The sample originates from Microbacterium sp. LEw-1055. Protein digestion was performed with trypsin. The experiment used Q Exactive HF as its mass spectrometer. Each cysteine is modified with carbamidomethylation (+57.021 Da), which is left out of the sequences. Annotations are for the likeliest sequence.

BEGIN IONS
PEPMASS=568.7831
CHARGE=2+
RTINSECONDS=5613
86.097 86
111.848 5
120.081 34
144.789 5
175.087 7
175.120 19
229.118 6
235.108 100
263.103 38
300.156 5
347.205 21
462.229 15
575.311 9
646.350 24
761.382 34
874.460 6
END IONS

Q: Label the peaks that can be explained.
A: 175.12 = y1; 347.21 = y3; 462.23 = y4; 575.31 = y5; 646.35 = y6; 761.38 = y7; 874.46 = y8; 263.10 = b2; 235.11 = a2; 229.12 = internal-LD; 300.16 = internal-LDA; 86.10 = imm. L/I; 120.08 = imm. F

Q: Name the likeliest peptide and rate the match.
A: DFLDALDTAR (confidence 0.99)